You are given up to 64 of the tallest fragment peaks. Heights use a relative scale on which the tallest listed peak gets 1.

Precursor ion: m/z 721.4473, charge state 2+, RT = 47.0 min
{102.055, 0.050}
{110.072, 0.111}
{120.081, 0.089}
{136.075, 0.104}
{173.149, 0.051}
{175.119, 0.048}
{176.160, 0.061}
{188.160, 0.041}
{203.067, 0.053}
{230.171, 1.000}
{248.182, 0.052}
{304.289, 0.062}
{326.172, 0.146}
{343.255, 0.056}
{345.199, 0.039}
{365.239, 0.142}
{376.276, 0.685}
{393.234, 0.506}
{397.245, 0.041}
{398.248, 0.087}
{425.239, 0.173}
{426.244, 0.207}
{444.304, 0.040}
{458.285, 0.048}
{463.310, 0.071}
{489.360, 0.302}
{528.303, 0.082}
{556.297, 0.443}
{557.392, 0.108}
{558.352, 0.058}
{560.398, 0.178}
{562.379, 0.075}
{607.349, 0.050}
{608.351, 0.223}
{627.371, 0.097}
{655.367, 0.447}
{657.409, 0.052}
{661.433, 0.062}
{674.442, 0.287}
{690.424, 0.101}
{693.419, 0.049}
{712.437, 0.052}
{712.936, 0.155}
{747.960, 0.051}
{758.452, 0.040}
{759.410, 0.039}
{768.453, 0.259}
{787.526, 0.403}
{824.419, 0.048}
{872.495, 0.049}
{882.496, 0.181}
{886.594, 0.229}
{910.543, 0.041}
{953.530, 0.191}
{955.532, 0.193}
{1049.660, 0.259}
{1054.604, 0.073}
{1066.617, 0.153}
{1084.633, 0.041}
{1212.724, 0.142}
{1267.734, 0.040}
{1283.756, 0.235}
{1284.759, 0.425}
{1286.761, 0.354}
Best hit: [TMT6plex]-YYVLNALK[TMT6plex] 0.99
Modifications: a TMT 6/10/11-plex tag on the N-terminus and a TMT 6/10/11-plex tag on K8 | Elemental formula: C64[13C]8H114N12[15N]2O16 | Precursor mass error: +3.8 ppm | Share of listed intensity explained: 61% | Backbone bonds with an ion: 7 of 7 | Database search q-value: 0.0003
Fragment ions: 230.171 intact tag, 376.276 y1, 393.234 b1, 655.367 b3, 556.297 b2, 787.526 y5, 489.360 y2, 674.442 y4, 768.453 b4, 1049.660 y7, 886.594 y6, 953.530 b6, 882.496 b5, 560.398 y3, 712.936 prec-NH3++, 1066.617 b7, 365.239 a1, 136.075 imm. Y, 627.371 a3, 528.303 a2, 657.409 y4-NH3, 712.437 prec-H2O++

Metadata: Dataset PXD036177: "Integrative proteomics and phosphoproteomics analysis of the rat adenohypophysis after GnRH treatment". The sample analysed here came from Rattus norvegicus. Recorded for this sample: material: adenohypophysis; multiplexed conditions: negative control and GnRH (gonadorelin) treated. The peptides come from proteins digested with trypsin. Mass spectrometer Q Exactive HF, fragmentation HCD.